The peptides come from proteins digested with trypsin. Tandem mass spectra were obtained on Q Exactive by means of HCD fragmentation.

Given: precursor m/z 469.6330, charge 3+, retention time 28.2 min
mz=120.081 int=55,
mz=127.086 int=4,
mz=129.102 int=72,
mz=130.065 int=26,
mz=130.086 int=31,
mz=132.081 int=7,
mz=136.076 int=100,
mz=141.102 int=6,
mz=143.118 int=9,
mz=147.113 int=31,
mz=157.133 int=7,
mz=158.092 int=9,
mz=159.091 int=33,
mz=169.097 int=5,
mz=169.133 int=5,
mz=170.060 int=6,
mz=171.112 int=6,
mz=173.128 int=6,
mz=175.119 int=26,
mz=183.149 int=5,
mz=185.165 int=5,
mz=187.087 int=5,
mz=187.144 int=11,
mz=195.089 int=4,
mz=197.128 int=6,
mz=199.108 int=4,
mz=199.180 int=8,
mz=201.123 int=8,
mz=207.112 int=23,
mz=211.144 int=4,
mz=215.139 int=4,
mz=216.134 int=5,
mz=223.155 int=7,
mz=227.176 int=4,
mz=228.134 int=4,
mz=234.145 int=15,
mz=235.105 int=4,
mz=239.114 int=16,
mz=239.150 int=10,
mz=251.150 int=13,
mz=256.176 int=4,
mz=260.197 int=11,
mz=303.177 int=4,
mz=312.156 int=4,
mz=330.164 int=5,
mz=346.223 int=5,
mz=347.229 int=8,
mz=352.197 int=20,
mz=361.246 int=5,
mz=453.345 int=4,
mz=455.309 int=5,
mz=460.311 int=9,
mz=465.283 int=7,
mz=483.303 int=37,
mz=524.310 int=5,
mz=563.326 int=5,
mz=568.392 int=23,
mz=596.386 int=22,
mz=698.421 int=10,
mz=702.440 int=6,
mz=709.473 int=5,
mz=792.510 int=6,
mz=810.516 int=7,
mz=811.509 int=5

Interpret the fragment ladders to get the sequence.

The precursor is at m/z 469.6330, its charge is 3+, and its neutral mass is 1405.877 Da.

y ions read from the C-terminal end; the starting point is water plus a proton (19.018):
y1 147.113: +128.095 = K
y2 234.145: +87.032 = S
y3 347.229: +113.084 = L/I
y4 460.311: +113.082 = L/I
y6 698.421: +238.110 = a gap that may be H + T (this step gives no order)
y7 811.509: +113.088 = L/I
Intact peptide (MH+) less the final y ion: 595.38 = an unread stretch

The b series is read from the N-terminus and starts from a proton (1.007):
b2 256.176: +255.169 = a gap that may be R + V (this step gives no order)
b4 483.303: +227.127 = a gap that may be A + R, or L/I + N, or Q + V (this step gives no order)
b5 596.386: +113.083 = L/I
b6 709.473: +113.087 = L/I
b7 810.516: +101.043 = T

Given the precursor mass, the b ion at 810.516 and the y ion at 460.311 break bonds that are 137.06 apart: H

The steps fix <255.169><227.127>LLTHLLSK, where a mass stands for residues that they leave open. I and L are not distinguished.

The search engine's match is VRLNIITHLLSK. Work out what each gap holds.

Gap 255.169 -> VR (255.170)
Gap 227.127 -> LN (227.127)
Its calculated mass is 1405.877 Da, and the precursor gives 1405.877.

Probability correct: 0.99
Assignments: 120.08 b2-NH3^2, 129.10 y1-H2O, 130.09 y1-NH3, 147.11 y1, 216.13 y2-H2O, 234.15 y2, 239.15 b2-NH3, 256.18 b2, 347.23 y3, 352.20 internal-ITH, 455.31 a4, 460.31 y4, 465.28 b8-H2O^2, 483.30 b4, 568.39 a5, 596.39 b5, 698.42 y6, 709.47 b6, 792.51 b7-H2O, 810.52 b7, 811.51 y7